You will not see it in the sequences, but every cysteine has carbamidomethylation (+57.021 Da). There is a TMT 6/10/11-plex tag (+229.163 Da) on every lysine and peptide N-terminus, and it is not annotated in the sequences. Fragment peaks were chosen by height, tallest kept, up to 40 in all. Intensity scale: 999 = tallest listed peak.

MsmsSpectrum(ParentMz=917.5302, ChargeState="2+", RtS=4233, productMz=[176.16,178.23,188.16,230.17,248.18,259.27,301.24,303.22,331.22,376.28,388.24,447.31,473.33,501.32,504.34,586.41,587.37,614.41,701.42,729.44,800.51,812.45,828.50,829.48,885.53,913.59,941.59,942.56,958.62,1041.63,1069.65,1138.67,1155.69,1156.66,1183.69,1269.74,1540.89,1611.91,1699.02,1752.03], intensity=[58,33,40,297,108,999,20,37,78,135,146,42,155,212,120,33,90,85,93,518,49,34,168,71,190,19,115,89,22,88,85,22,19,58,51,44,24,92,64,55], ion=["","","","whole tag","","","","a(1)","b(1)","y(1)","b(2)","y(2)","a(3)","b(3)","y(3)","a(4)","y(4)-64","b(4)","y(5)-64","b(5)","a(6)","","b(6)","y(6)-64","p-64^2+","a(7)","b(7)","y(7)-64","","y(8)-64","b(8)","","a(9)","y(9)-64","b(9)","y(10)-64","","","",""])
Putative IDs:
1. TGIIDVLQNM(ox)GAK [very high]
Bond coverage: 12 of 12; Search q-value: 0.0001; Source protein: 3-phosphoshikimate 1-carboxyvinyltransferase (aroA, P20691); Observed mass: 1833.046 Da; Residues the ladder does not order: none

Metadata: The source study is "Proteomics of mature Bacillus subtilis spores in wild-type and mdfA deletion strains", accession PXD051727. The sample under study is from Bacillus subtilis PY79. Proteolysis was carried out with trypsin. Analysis was carried out on Orbitrap Fusion.